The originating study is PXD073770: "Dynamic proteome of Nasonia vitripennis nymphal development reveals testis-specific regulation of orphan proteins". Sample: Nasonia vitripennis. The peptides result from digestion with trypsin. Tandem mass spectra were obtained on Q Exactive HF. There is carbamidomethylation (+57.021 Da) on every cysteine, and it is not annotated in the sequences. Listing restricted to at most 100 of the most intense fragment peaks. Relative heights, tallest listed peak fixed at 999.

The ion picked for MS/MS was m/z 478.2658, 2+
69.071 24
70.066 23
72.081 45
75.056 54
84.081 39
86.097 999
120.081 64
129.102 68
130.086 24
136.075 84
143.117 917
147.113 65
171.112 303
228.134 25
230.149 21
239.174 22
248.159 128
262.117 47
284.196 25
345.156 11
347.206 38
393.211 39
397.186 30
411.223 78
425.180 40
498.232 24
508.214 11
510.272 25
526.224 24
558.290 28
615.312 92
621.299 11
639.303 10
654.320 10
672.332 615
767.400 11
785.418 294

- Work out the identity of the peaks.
  y1: 147.113
y2: 248.159
y3: 411.223
y4: 558.290
y5: 615.312
y6: 672.332
y7: 785.418
y7(2+): 393.211
b2: 171.112
b3: 284.196
y1-18: 129.102
y1-17: 130.086
y2-18: 230.149
y6-18: 654.320
y7-18: 767.400
a2: 143.117
IGG internal: 228.134
GGF internal: 262.117
GGFY internal: 425.180
Imm-K-17: 84.081
Imm-L/I: 86.097
Imm-F: 120.081
Imm-Y: 136.075

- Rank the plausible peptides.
  GIIGGFYTK
Confidence: 99%
Not ruled out: -

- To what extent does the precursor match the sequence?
  Against the calculated m/z of 478.2660, the error is -0.4 ppm.

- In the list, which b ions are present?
  b2 and b3.